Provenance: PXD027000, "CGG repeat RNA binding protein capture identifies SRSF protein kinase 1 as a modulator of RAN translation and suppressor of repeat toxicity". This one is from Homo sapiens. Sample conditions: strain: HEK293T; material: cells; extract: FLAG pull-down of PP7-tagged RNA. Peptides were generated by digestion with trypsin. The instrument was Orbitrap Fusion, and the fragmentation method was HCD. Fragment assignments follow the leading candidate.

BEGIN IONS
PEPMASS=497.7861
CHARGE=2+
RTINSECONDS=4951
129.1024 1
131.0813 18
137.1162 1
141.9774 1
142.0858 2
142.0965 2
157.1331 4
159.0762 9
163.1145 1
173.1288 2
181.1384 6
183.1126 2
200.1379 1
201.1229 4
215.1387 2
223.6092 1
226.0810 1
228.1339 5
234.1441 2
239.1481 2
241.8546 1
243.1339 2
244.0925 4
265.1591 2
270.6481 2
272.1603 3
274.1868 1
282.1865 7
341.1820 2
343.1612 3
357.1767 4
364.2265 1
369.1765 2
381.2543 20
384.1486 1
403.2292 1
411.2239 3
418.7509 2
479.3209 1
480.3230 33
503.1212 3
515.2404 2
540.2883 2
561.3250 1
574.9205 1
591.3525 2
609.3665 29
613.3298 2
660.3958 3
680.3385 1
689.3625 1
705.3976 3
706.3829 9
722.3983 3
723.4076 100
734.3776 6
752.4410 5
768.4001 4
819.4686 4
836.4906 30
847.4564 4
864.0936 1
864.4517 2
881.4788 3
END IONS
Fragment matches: y1 +R[Label:13C(6)] at 181.1384; y2 +T at 282.1865; y3 +V at 381.2543; y4 +V at 480.3230; y5 +E at 609.3665; y6 +N at 723.4076; y7 +I at 836.4906; y7++ at 418.7509; b2 +SA at 159.0762; b3 +I at 272.1603; b5 +NE at 515.2404; y2-NH3 at 265.1591; y3-NH3 at 364.2265; y5-H2O at 591.3525; y6-H2O at 705.3976; y6-NH3 at 706.3829; y7-NH3 at 819.4686; b4-NH3 at 369.1765; a2 at 131.0813; int. VT-CO at 173.1288; int. VT-H2O at 183.1126; int. IN-CO at 200.1379; int. VT at 201.1229; int. NE-H2O at 226.0810; int. IN at 228.1339; int. NE at 244.0925; int. NEV at 343.1612; int. INE at 357.1767
Leading candidate: SAINEVVTR[Label:13C(6)] - 0.99
Modifications: a heavy SILAC label on R9
Chemical formula: C35[13C]6H73N13O15
Mass error: +2.6 ppm
Matched intensity: 80%
Cleavages seen: 7 of 8
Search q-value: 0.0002
Protein's organism: Homo sapiens
Neutral mass: 993.558 Da
Order taken from the database: S1-A2